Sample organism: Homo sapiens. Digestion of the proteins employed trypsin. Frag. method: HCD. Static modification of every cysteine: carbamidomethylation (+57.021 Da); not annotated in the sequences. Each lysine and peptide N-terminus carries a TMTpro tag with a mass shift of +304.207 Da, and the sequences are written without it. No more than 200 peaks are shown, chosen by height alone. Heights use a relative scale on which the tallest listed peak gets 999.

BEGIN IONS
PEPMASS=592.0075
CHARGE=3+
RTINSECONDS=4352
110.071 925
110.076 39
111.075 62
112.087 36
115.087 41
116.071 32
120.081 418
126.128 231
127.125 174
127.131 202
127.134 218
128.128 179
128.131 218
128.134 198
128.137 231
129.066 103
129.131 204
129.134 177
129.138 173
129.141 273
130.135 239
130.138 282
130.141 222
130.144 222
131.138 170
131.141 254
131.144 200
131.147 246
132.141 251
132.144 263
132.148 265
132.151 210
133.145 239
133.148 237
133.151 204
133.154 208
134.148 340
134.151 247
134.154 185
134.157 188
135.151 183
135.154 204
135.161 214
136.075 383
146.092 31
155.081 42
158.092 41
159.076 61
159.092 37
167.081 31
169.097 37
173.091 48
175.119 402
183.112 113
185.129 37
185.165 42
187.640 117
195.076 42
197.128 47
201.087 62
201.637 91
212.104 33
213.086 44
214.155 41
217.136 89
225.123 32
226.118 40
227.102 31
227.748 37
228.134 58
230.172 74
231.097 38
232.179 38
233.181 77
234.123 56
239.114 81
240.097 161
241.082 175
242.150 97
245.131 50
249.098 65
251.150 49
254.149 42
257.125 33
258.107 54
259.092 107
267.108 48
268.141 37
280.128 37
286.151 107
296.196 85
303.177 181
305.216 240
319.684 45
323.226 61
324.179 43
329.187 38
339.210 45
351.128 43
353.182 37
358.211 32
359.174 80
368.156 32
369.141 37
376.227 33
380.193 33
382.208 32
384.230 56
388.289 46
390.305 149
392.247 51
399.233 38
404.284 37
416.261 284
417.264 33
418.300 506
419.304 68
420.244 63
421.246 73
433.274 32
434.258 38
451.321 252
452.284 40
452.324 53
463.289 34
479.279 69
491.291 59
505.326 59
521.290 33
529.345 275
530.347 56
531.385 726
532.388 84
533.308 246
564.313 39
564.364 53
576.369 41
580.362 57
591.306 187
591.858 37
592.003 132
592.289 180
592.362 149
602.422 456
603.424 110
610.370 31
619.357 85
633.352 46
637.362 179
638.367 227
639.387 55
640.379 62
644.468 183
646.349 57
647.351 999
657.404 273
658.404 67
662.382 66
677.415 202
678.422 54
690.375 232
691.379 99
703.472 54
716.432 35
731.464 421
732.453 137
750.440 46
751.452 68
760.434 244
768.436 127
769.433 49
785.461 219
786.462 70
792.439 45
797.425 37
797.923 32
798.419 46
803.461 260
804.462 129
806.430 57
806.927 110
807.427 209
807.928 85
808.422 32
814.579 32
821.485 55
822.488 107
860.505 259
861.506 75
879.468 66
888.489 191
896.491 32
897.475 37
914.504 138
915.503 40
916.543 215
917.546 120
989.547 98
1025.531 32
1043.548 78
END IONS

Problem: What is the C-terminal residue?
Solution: R, arginine.

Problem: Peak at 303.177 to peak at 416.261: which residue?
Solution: Subtraction gives 113.084, which matches the residue mass of leucine or isoleucine (L/I) (113.084).

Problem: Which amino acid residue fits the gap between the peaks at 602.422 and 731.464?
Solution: Gap of 129.042 observed, consistent with residue mass 129.043 for glutamate (E).

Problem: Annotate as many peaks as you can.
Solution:
175.119  y1
303.177  y2
416.261  y3
529.345  y4
657.404  y5
785.461  y6
914.504  y7
1043.548  y8
418.300  b1
531.385  b2
602.422  b3
731.464  b4
860.505  b5
989.547  b6
158.092  y1-NH3
286.151  y2-NH3
399.233  y3-NH3
640.379  y5-NH3
768.436  y6-NH3
896.491  y7-H2O
897.475  y7-NH3
1025.531  y8-H2O
390.305  a1
592.003  precursor³⁺
112.087  imm(R-NH3)
305.216  cleaved tag
126.128  reporter ion
127.125  reporter ion
127.131  reporter ion
127.134  reporter ion
128.128  reporter ion
128.131  reporter ion
128.134  reporter ion
128.137  reporter ion
129.131  reporter ion
129.134  reporter ion
129.138  reporter ion
129.141  reporter ion
130.135  reporter ion
130.138  reporter ion
130.141  reporter ion
130.144  reporter ion
131.138  reporter ion
131.141  reporter ion
131.144  reporter ion
131.147  reporter ion
132.141  reporter ion
132.144  reporter ion
132.148  reporter ion
132.151  reporter ion
133.145  reporter ion
133.148  reporter ion
133.151  reporter ion
133.154  reporter ion
134.148  reporter ion
134.151  reporter ion
134.154  reporter ion
134.157  reporter ion
135.151  reporter ion
135.154  reporter ion
135.161  reporter ion
417.264  y3+i
419.304  b1+i
530.347  y4+i
532.388  b2+i
603.424  b3+i
658.404  y5+i
769.433  y6-NH3+i
786.462  y6+i
861.506  b5+i
915.503  y7+i

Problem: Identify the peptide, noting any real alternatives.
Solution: LLAEEEQQLLQR (0.99)

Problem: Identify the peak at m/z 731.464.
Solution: m/z 731.464 is due to b4, that is, the first 4 residues (LLAE), charge 1+.

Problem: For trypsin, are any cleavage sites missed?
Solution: Count: 0.

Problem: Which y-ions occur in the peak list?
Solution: y1, y2, y3, y4, y5, y6, y7 and y8.

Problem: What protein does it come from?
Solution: E3 ubiquitin-protein ligase TRIM11 (TRIM11, Q96F44), residues 188 to 199.